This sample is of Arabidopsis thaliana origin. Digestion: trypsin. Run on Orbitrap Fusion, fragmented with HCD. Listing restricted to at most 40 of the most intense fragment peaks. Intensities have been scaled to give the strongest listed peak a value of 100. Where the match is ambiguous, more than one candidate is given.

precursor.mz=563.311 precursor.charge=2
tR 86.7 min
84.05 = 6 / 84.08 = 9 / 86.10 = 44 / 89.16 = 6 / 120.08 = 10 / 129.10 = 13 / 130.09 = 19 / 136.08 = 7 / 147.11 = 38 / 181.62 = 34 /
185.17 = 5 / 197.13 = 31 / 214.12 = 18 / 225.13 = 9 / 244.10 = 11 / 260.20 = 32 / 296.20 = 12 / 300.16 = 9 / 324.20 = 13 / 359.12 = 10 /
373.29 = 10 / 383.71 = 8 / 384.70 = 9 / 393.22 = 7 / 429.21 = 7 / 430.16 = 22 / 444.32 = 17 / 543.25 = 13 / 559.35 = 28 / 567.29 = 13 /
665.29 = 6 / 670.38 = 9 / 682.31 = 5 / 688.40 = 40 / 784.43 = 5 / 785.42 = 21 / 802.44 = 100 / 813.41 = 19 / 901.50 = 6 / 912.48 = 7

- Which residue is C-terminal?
  It is lysine (K).

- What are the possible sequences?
    [Gln->pyro-Glu]-QLVNEDAIIK, high

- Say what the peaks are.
  802.44 y7 | 86.10 Imm-L/I | 688.40 y6 | 147.11 y1 | 260.20 y2 | 197.13 a2 | 559.35 y5 | 430.16 internal-NEDA | 785.42 y7-17 | 130.09 y1-17 | 214.12 internal-VN | 444.32 y4 | 324.20 b3 | 129.10 y1-18 | 567.29 b5 | 296.20 a3 | 244.10 internal-NE | 373.29 y3 | 359.12 internal-NED | 670.38 y6-18 | 84.08 Imm-K-17 | 300.16 internal-DAI | 225.13 b2 | 393.22 y7-17^2 | 429.21 internal-EDAI | 84.05 a1 | 901.50 y8 | 665.29 b6-17 | 784.43 y7-18 | 682.31 b6

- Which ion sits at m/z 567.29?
  m/z 567.29 = b5; the first 5 residues (QLVNE), charge 1+.

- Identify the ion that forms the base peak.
  The peak at m/z 802.44 comes from y7, that is, the last 7 residues (NEDAIIK), charge 1+.

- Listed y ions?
  y1, y2, y3, y4, y5, y6, y7 and y8.